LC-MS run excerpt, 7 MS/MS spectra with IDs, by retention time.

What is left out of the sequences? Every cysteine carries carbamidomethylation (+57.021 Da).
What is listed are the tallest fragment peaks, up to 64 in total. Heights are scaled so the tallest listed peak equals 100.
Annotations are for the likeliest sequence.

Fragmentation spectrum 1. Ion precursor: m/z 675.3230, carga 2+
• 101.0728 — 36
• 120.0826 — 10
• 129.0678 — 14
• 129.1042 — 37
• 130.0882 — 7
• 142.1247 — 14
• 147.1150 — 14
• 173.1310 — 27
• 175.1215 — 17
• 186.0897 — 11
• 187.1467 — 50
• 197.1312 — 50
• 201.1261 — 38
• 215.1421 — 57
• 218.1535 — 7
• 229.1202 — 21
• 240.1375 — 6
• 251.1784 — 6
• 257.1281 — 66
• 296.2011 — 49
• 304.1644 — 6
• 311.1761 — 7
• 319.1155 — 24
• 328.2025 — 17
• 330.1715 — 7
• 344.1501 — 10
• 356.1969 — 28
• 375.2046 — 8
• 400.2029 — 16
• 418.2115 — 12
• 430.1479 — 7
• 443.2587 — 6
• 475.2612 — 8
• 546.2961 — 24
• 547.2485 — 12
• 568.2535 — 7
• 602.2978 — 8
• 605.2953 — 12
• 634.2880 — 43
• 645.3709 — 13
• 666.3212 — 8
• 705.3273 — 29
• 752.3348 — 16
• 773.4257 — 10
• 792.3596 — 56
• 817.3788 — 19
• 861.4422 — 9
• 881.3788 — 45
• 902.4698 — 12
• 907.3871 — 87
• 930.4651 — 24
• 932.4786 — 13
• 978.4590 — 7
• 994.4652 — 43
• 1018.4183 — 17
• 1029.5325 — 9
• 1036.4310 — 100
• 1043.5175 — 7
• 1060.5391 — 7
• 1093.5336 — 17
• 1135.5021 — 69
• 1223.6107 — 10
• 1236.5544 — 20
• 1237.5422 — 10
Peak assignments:
175.1215  y(1)
304.1644  y(2)
418.2115  y(3)
547.2485  y(4)
634.2880  y(5)
705.3273  y(6)
792.3596  y(7)
907.3871  y(8)
1036.4310  y(9)
1135.5021  y(10)
568.2535  y(10)^2
1236.5544  y(11)
215.1421  b(2)
443.2587  b(4)
400.2029  y(3)-H2O
1018.4183  y(9)-H2O
197.1312  b(2)-H2O
296.2011  b(3)-H2O
187.1467  a(2)
666.3212  prec-H2O^2
173.1310  int TV-CO
201.1261  int TV
229.1202  int VE
330.1715  int TVE
344.1501  int VED
Putative peptide: ITVEDSASENER [0.99]
Modified residues: none | Calculated mass: 1348.6107 Da | Precursor mass error: +15.4 ppm | Organism: Carnobacterium maltaromaticum

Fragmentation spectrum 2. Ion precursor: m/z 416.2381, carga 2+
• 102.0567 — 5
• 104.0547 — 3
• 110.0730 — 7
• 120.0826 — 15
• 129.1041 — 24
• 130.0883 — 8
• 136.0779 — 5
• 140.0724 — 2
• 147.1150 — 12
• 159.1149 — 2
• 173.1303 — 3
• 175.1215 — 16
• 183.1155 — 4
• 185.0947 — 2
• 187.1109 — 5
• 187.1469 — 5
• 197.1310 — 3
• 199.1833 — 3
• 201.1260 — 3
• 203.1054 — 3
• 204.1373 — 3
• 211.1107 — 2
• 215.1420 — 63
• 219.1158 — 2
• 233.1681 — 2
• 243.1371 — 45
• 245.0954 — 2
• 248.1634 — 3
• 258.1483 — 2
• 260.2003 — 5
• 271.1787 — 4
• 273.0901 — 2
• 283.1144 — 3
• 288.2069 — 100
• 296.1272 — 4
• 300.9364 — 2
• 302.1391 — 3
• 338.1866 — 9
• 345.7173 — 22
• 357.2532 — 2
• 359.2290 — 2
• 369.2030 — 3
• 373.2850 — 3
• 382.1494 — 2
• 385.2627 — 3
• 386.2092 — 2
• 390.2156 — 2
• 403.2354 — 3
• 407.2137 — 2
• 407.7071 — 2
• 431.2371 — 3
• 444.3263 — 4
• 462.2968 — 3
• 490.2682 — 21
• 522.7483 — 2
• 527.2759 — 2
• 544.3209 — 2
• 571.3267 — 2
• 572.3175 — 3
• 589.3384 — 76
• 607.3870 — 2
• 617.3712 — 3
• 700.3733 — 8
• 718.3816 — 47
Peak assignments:
175.1215  y(1)
288.2069  y(2)
403.2354  y(3)
490.2682  y(4)
589.3384  y(5)
718.3816  y(6)
243.1371  b(2)
271.1787  y(2)-NH3
386.2092  y(3)-NH3
571.3267  y(5)-H2O
572.3175  y(5)-NH3
700.3733  y(6)-H2O
215.1420  a(2)
159.1149  int VS-CO
187.1109  int VS
302.1391  int VSD
102.0567  immonium E
Putative peptide: IEVSDIR [0.99]
Modified residues: none | Calculated mass: 830.4498 Da | Precursor mass error: +14.3 ppm

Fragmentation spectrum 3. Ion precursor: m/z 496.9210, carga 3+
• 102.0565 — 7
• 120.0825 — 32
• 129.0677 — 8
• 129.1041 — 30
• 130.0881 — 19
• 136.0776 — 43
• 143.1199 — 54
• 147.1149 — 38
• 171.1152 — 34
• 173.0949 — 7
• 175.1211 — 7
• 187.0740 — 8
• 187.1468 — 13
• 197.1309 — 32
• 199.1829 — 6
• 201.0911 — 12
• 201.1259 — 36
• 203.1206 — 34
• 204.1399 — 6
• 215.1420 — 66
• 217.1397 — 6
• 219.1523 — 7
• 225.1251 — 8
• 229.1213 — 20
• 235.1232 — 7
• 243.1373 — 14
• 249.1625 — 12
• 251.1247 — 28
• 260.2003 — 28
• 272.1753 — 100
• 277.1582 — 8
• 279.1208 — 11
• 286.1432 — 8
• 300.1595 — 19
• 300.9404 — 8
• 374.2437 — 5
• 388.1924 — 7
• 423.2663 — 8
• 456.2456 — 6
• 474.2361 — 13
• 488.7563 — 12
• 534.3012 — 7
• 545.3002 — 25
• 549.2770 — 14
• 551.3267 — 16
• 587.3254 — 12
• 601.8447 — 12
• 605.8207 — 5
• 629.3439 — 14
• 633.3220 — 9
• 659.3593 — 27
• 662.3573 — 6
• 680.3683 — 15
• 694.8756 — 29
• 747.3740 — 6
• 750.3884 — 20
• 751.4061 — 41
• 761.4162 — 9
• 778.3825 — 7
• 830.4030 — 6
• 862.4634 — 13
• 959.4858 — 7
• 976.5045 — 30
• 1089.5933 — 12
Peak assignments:
147.1149  y(1)
204.1399  y(2)
374.2437  y(4)
456.2456  y(9)^2
549.2770  y(11)^2
605.8207  y(12)^2
279.1208  b(2)
129.1041  y(1)-H2O
130.0881  y(1)-NH3
251.1247  a(2)
102.0565  immonium E
120.0825  immonium F
Putative peptide: FMIGEANQSHGLGK [0.90]
Modified residues: none | Calculated mass: 1487.7191 Da | Precursor mass error: +14.8 ppm | Organism: Carnobacterium maltaromaticum

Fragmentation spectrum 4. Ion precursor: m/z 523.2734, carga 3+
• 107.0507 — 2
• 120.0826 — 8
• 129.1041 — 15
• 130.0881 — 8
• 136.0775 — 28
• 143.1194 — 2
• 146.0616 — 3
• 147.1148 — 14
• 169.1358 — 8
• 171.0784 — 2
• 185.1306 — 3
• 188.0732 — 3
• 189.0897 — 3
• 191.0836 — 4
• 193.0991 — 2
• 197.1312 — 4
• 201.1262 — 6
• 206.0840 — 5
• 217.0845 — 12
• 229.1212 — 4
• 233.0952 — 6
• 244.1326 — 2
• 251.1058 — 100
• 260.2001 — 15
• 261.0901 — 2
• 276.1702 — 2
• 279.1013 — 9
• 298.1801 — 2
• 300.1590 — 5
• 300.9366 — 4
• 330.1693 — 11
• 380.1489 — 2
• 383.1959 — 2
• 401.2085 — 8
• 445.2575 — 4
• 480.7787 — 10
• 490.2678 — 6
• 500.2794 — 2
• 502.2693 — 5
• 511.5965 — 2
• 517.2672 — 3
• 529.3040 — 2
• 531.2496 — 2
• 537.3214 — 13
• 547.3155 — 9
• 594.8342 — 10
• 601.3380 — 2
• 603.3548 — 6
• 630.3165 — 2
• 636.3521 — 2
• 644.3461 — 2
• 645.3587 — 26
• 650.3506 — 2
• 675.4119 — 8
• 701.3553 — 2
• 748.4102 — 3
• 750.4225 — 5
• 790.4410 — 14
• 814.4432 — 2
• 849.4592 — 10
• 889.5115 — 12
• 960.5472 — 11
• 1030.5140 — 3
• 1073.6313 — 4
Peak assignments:
147.1148  y(1)
260.2001  y(2)
547.3155  y(5)
675.4119  y(6)
790.4410  y(7)
889.5115  y(8)
445.2575  y(8)^2
960.5472  y(9)
480.7787  y(9)^2
1073.6313  y(10)
537.3214  y(10)^2
594.8342  y(11)^2
645.3587  y(12)^2
279.1013  b(2)
380.1489  b(3)
129.1041  y(1)-H2O
130.0881  y(1)-NH3
529.3040  y(5)-H2O
636.3521  y(12)-H2O^2
261.0901  b(2)-H2O
531.2496  b(10)-NH3^2
251.1058  a(2)
517.2672  prec-H2O^3
185.1306  int LA
189.0897  int TD-CO
201.1262  int DL-CO
217.0845  int TD
229.1212  int DL
244.1326  int DK
300.1590  int DLA
330.1693  int TDL
401.2085  int TDLA
136.0775  immonium Y
Putative peptide: DYTDLAVDKGTEIK [0.99]
Modified residues: none | Calculated mass: 1566.7777 Da | Precursor mass error: +13.2 ppm | Organism: Carnobacterium maltaromaticum

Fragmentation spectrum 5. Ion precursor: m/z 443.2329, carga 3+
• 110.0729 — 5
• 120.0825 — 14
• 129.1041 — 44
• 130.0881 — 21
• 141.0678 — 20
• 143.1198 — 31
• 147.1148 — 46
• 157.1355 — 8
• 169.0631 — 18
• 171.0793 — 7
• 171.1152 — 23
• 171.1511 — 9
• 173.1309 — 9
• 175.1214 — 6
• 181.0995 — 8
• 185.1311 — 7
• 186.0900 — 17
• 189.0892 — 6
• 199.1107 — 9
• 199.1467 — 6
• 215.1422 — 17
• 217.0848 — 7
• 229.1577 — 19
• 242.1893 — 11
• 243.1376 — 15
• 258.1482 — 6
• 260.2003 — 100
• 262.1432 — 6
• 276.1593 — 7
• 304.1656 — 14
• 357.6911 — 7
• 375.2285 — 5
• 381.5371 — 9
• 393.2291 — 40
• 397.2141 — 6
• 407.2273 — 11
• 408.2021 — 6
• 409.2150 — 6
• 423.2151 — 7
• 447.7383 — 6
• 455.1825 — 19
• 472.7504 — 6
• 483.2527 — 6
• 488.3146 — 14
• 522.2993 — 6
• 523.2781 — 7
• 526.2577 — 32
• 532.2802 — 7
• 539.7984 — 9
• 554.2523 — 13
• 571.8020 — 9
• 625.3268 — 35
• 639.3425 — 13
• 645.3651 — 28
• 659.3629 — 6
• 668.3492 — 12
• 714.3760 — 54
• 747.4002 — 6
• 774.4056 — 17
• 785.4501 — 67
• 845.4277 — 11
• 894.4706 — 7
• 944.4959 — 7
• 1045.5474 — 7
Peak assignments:
147.1148  y(1)
262.1432  y(2)
409.2150  y(3)
522.2993  y(4)
659.3629  y(5)
845.4277  y(7)
423.2151  y(7)^2
944.4959  y(8)
472.7504  y(8)^2
1045.5474  y(9)
523.2781  y(9)^2
571.8020  y(10)^2
381.5371  y(10)^3
186.0900  b(2)
129.1041  y(1)-H2O
130.0881  y(1)-NH3
169.0631  b(2)-NH3
110.0729  immonium H
120.0825  immonium F
Putative peptide: ANPTVADHLFDK [0.99]
Modified residues: none | Calculated mass: 1326.6568 Da | Precursor mass error: +15.1 ppm | Organism: Carnobacterium maltaromaticum

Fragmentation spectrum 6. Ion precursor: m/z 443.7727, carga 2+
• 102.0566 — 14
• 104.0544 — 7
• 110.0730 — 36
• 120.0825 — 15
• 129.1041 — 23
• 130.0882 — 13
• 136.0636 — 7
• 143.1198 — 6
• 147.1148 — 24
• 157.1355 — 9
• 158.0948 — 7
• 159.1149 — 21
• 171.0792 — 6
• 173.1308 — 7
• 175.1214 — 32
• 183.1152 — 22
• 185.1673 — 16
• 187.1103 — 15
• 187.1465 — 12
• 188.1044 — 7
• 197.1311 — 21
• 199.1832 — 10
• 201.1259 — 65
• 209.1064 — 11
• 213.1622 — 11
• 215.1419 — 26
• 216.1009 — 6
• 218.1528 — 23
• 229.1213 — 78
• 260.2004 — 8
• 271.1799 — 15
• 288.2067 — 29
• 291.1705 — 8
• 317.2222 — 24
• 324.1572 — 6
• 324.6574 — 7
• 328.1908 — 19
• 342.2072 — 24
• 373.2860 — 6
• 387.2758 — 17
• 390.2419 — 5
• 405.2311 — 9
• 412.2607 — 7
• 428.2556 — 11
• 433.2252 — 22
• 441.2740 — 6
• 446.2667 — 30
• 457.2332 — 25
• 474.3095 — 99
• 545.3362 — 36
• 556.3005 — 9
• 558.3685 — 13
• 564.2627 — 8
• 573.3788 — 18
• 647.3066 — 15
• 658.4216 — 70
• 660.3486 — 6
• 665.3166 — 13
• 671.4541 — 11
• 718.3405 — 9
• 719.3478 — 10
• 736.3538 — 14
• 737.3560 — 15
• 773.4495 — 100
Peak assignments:
147.1148  y(1)
218.1528  y(2)
317.2222  y(3)
446.2667  y(4)
545.3362  y(5)
658.4216  y(6)
773.4495  y(7)
229.1213  b(2)
342.2072  b(3)
441.2740  b(4)
129.1041  y(1)-H2O
130.0882  y(1)-NH3
428.2556  y(4)-H2O
201.1259  a(2)
328.1908  int DLV
457.2332  int DLVE
102.0566  immonium E
Putative peptide: IDLVEVAK [0.99]
Modified residues: none | Calculated mass: 885.5171 Da | Precursor mass error: +15.5 ppm | Organism: Carnobacterium maltaromaticum

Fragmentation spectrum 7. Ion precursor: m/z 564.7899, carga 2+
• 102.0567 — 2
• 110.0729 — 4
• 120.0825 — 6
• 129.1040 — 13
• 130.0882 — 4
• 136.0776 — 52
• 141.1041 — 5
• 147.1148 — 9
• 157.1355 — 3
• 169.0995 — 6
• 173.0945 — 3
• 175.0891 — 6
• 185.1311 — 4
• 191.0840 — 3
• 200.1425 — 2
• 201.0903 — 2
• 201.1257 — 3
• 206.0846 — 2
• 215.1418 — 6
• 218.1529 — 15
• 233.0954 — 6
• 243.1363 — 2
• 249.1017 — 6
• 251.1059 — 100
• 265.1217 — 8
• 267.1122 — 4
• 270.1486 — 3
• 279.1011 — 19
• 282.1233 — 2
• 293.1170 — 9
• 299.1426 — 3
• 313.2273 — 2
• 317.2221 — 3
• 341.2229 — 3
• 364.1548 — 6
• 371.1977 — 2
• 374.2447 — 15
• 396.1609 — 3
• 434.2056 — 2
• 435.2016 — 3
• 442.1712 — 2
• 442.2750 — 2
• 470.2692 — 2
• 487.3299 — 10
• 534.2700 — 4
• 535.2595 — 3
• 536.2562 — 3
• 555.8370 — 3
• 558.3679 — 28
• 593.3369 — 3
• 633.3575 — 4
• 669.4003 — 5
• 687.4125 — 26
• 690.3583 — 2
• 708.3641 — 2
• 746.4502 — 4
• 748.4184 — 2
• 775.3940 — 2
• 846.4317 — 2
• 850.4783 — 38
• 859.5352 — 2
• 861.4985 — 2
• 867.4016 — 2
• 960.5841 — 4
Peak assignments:
147.1148  y(1)
218.1529  y(2)
317.2221  y(3)
374.2447  y(4)
487.3299  y(5)
558.3679  y(6)
687.4125  y(7)
850.4783  y(8)
279.1011  b(2)
442.1712  b(3)
129.1040  y(1)-H2O
130.0882  y(1)-NH3
200.1425  y(2)-H2O
201.1257  y(2)-NH3
669.4003  y(7)-H2O
251.1059  a(2)
157.1355  int AL-CO
173.0945  int EA-CO
185.1311  int AL
201.0903  int EA
265.1217  int YE-CO
293.1170  int YE
341.2229  int ALGV
364.1548  int YEA
371.1977  int EALG
102.0567  immonium E
136.0776  immonium Y
Putative peptide: DYYEALGVAK [0.99]
Modified residues: none | Calculated mass: 1127.5499 Da | Precursor mass error: +13.6 ppm | Organism: Carnobacterium maltaromaticum

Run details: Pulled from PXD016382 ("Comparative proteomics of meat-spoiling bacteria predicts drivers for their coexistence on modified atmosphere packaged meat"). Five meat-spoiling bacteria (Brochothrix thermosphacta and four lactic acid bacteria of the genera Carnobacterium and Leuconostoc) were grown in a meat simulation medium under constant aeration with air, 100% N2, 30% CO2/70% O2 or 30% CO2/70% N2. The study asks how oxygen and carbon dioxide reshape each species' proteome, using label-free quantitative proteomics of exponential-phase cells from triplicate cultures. Sample conditions: material: bacterial cells; medium: meat simulation medium; time: exponential growth phase. Digestion enzyme: trypsin. For these measurements the instrument was Q Exactive HF-X and fragmentation was done by HCD.